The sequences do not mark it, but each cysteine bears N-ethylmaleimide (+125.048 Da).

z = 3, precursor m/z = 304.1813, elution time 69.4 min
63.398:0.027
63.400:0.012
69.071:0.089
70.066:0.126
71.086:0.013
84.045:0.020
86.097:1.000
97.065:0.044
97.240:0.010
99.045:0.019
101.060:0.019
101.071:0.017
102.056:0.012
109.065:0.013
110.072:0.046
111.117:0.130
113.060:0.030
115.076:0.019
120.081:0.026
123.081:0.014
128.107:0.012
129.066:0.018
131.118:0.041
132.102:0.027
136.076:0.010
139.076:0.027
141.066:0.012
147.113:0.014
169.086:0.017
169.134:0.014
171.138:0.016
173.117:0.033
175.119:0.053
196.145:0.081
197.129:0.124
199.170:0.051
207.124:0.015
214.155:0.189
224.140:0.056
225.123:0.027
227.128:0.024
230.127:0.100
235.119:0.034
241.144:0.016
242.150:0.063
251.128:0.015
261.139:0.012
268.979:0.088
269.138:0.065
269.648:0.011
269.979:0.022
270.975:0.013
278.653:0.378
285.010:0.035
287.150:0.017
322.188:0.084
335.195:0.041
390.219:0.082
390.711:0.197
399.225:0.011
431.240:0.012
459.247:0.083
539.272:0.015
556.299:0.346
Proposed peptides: {"IQLPHFR": 0.99}
PTMs: none | Chemical formula: C43H67N13O9 | Mass error: +3.9 ppm | Share of listed intensity explained: 68% | Cleavages seen: 6 of 6 | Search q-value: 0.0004 | Protein's organism: Drosophila melanogaster | Order taken from the database: none
Annotated peaks: {"175.119": "y1+", "322.188": "y2+", "459.247": "y3+", "230.127": "y3++", "556.299": "y4+", "278.653": "y4++", "335.195": "y5++", "399.225": "y6++", "242.150": "b2+", "539.272": "y4-NH3+", "390.711": "y6-NH3++", "224.140": "b2-H2O+", "225.123": "b2-NH3+", "214.155": "a2+", "207.124": "int(PH-CO)", "235.119": "int(PH)", "70.066": "P immonium", "84.045": "Q-NH3 immonium", "86.097": "L/I immonium", "101.071": "Q immonium", "110.072": "H immonium", "120.081": "F immonium"}

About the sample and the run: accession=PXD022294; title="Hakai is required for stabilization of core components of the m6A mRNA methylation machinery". Sample from Drosophila melanogaster. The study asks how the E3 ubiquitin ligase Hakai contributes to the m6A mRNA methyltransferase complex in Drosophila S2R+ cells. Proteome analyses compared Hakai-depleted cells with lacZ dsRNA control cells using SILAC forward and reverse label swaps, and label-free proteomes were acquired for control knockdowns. Conditions of this sample: strain: S2R+; material: cells; silac mix: Hakai knockdown (heavy) vs lacZ control knockdown (light), forward. For digestion, trypsin was used. Spectra were recorded on Q Exactive Plus using HCD fragmentation.